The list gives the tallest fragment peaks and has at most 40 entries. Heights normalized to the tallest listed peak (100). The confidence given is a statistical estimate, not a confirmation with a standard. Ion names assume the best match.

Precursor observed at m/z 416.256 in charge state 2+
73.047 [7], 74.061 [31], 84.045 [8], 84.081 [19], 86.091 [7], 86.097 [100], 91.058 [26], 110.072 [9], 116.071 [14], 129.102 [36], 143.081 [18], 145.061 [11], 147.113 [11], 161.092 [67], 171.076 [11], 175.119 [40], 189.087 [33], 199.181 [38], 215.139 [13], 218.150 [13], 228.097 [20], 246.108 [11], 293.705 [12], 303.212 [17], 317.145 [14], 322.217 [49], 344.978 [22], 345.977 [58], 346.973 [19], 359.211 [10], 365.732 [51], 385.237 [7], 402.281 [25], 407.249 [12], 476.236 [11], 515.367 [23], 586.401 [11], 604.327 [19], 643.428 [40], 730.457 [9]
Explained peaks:
a1 74.061
immonium K-NH3 84.081
immonium L/I 86.097
int SG 145.061
a2 161.092
b2-H2O 171.076
y1 175.119
b2 189.087
b3-H2O 228.097
b3 246.108
y5 2+ 293.705
y2 303.212
b4 317.145
y6 2+ 322.217
y7 2+ 365.732
y3 402.281
precursor-H2O 2+ 407.249
y4 515.367
y5 586.401
y6 643.428
y7 730.457
Possible sequences:
#1 TSGALVKR [very high]
Modified residues: none
Calculated monoisotopic mass: 830.4974 Da
Matched intensity: 64%
Backbone bonds with an ion: 7 of 7
Order taken from the database: none

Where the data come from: Sample organism: Mus musculus. Conditions of this sample: strain: NRAS-mutated mouse melanoma cells; material: cultured melanoma cells; medium: HAM F-12 with 10% fetal bovine serum; extract: anti-ARAF immunoprecipitation, on-bead tryptic digest. The proteins had been digested by trypsin. The spectra come from Q Exactive HF-X, and fragmentation was by HCD.